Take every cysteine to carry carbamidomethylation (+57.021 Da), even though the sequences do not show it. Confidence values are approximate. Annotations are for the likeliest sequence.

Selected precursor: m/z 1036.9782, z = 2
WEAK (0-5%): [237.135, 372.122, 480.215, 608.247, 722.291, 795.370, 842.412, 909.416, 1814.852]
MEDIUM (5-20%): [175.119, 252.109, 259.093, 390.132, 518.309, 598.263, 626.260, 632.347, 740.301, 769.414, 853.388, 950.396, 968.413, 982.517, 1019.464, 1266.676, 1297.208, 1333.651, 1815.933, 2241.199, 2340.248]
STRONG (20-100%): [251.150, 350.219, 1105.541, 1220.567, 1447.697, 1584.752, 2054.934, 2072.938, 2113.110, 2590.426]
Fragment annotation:
175.119 y1 +R
795.370 y6
909.416 y7 +N
1105.541 y9 +PV
1220.567 y10 +D
1333.651 y11 +I
1447.697 y12 +N
1584.752 y13 +H
842.412 y14++ +V
1814.852 y15 +M
259.093 b2 +EE
390.132 b3 +M
626.260 b5 +VH
740.301 b6 +N
853.388 b7 +I
968.413 b8 +D
372.122 b3-H2O
608.247 b5-H2O
722.291 b6-H2O
950.396 b8-H2O
598.263 a5
2072.938 p
237.135 int(VH)
252.109 int(HN)
Ranked matches:
- EEMVHNIDPVNWEAAYR	confident
Chemical formula: C91H133N25O29S; Calculated monoisotopic mass: 2071.9422 Da; Precursor mass error: -0.2 ppm; Share of listed intensity explained: 62%; Cleavages seen: 10 of 16; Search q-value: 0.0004; Taxon: Nematostella vectensis; Observed mass: 2071.942 Da; Stretches of unproven order: P9-V10, W12-Y16

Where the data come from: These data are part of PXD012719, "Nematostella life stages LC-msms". The sample analysed here came from Nematostella vectensis. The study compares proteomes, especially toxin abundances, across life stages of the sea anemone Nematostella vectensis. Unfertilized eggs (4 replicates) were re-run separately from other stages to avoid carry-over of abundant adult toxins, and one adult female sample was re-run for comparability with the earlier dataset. Protease: trypsin. The instrument in this experiment was Q Exactive. Where isotope peaks gave a fragment's charge, it was converted to its singly charged m/z.